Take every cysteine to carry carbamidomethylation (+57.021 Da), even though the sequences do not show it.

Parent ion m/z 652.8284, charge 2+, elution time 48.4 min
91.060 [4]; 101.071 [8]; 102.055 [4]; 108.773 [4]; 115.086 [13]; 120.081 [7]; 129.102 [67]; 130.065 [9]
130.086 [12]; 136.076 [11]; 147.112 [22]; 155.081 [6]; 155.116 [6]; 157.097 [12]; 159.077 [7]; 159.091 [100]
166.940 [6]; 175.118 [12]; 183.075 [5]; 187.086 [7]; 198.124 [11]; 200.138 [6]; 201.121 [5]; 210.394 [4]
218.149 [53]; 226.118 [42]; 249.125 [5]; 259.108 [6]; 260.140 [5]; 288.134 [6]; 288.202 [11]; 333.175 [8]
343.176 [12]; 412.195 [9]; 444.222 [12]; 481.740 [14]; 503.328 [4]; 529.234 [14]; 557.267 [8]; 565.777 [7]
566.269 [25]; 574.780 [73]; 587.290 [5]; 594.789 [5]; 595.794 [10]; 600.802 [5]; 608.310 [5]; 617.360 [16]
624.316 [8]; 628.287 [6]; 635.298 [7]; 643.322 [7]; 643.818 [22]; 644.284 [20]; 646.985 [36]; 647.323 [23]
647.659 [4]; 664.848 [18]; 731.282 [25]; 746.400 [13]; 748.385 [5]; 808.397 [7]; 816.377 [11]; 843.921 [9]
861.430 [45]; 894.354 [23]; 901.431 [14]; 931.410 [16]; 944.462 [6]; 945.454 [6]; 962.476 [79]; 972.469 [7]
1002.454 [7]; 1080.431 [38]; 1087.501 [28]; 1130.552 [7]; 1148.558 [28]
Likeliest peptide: GVWTDEGKVDAK
How sure: 99%
Mods: none
Formula: C57H89N15O20
Mass error: +1.1 ppm
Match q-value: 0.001
Neutral mass: 1303.642 Da
Stretches of unproven order: G7-V9
Ion assignments: 159.091 is Imm-W; 962.476 is y9; 574.780 is y10^2+; 129.102 is a2; 218.149 is y2; 861.430 is y8; 1148.558 is y10; 1087.501 is b10; 566.269 is y10-17^2+; 147.112 is y1; 643.818 is precursor-18^2+; 617.360 is y6; 481.740 is y9^2+; 746.400 is y7; 444.222 is b4; 343.176 is b3; 157.097 is b2; 130.086 is y1-17; 333.175 is y3; 624.316 is y11^2+; 1130.552 is y10-18; 565.777 is y10-18^2+; 972.469 is b9; 288.134 is internal WT; 944.462 is y9-18; 200.138 is y2-18; 945.454 is y9-17; 201.121 is y2-17; 260.140 is internal WT-28; 102.055 is Imm-E

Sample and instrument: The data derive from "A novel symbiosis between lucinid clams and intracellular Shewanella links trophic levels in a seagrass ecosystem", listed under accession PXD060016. Conditions of this sample: organism: Loripes orbiculatus with symbionts (Candidatus Thiodiazotropha taylori, Shewanella sp.); material: gill tissue; setting: intertidal seagrass sediment. Enzymatic digestion was performed using trypsin. These are HCD spectra acquired on Q Exactive HF.